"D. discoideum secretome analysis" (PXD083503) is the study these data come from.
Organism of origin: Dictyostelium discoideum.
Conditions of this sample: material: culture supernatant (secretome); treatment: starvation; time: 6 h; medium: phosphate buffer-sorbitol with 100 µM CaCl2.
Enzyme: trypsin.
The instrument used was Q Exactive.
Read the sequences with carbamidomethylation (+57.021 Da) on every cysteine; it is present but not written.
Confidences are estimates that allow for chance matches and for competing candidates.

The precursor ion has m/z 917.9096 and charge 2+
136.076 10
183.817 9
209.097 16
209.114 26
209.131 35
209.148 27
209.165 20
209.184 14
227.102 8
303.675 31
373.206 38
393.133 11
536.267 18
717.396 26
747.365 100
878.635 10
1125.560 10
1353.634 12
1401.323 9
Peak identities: {"y3": 373.206, "y4": 536.267, "y6": 747.365, "y11": 1353.634, "int PE": 227.102, "Y immonium": 136.076}
First choice: SGSSYNDYTIPNYPEK (0.90)
PTMs: none
Elemental formula: C81H115N19O30
Monoisotopic mass: 1833.8057 Da
Precursor mass error: -0.6 ppm
Bonds covered: 4 of 15
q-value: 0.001
Stretches of unproven order: S1-Y5, N6-I10, P11-N12, P14-K16